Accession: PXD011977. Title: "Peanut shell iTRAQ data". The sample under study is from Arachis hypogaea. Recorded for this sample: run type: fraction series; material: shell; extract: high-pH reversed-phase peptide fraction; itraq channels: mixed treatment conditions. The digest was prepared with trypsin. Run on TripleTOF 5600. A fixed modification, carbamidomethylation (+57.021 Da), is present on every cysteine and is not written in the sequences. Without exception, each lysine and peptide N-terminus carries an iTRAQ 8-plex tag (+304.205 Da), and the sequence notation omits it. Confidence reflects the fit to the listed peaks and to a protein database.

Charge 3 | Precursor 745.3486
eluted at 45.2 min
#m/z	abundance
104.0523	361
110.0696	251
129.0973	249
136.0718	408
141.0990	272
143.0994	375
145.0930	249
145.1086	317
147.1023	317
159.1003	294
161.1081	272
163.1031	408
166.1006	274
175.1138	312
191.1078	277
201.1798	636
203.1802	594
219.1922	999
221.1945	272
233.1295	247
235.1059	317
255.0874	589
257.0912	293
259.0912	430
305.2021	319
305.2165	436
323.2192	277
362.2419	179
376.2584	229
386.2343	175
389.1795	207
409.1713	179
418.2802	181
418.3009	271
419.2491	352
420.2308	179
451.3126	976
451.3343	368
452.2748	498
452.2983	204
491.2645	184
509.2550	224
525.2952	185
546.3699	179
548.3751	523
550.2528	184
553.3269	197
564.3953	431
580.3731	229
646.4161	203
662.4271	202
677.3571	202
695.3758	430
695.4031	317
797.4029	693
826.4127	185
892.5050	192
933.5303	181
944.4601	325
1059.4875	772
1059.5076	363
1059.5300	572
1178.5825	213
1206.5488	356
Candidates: {"FTEDFDFMAMN(+0.98)EK": "90%"}
Molecular formula: C86[13C]14H148N20[15N]2O31S2; Calculated mass: 2233.0533 Da; Precursor error: -13.1 ppm; Intensity explained: 23%; Cleavages seen: 9 of 12; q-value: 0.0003; Observed mass: 2233.024 Da
Fragment annotation: 104.0523 -> M immonium; 451.3126 -> y1; 452.2748 -> b1; 553.3269 -> b2; 677.3571 -> y3-H2O; 695.3758 -> y3; 797.4029 -> b4; 826.4127 -> y4; 944.4601 -> b5; 1059.4875 -> b6; 1206.5488 -> b7